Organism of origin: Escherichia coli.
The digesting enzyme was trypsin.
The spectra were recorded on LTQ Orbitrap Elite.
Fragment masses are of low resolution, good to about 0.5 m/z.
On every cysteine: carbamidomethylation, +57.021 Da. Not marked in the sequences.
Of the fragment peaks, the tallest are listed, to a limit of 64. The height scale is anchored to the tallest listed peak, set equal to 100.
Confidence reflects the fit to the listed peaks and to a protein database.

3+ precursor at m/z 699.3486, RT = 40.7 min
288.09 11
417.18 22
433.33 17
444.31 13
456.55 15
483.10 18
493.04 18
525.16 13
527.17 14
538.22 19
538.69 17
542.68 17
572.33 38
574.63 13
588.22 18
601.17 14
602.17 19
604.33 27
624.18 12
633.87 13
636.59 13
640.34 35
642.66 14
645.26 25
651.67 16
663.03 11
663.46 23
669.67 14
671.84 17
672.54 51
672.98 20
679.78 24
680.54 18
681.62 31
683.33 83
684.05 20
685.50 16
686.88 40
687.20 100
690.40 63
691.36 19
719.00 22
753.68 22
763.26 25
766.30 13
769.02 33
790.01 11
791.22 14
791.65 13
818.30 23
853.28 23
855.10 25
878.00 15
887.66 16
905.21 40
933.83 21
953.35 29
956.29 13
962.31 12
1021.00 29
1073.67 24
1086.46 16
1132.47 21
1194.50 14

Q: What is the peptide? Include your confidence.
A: KIIVACDAGM[+15.9949]GSSAM[+15.9949]GAGVLR
Confidence in the match: 0.99

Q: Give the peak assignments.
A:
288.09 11 y2
417.18 22 unassigned
433.33 17 unassigned
444.31 13 y4
456.55 15 unassigned
483.10 18 y10^2
493.04 18 unassigned
525.16 13 unassigned
527.17 14 unassigned
538.22 19 b10^2
538.69 17 unassigned
542.68 17 unassigned
572.33 38 y6
574.63 13 unassigned
588.22 18 unassigned
601.17 14 unassigned
602.17 19 unassigned
604.33 27 unassigned
624.18 12 unassigned
633.87 13 unassigned
636.59 13 unassigned
640.34 35 unassigned
642.66 14 unassigned
645.26 25 unassigned
651.67 16 unassigned
663.03 11 unassigned
663.46 23 unassigned
669.67 14 unassigned
671.84 17 unassigned
672.54 51 unassigned
672.98 20 unassigned
679.78 24 unassigned
680.54 18 unassigned
681.62 31 unassigned
683.33 83 unassigned
684.05 20 unassigned
685.50 16 b6
686.88 40 unassigned
687.20 100 unassigned
690.40 63 unassigned
691.36 19 unassigned
719.00 22 unassigned
753.68 22 unassigned
763.26 25 unassigned
766.30 13 unassigned
769.02 33 unassigned
790.01 11 unassigned
791.22 14 b16^2
791.65 13 unassigned
818.30 23 unassigned
853.28 23 unassigned
855.10 25 unassigned
878.00 15 unassigned
887.66 16 unassigned
905.21 40 b19^2
933.83 21 unassigned
953.35 29 unassigned
956.29 13 unassigned
962.31 12 unassigned
1021.00 29 unassigned
1073.67 24 unassigned
1086.46 16 unassigned
1132.47 21 b11
1194.50 14 unassigned

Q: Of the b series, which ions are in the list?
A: b6, b10, b11, b16 and b19.

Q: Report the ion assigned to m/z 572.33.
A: m/z 572.33: y6, the last 6 residues (GAGVLR), charge 1+.

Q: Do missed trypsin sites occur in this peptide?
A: Yes: after K1 (1 in all).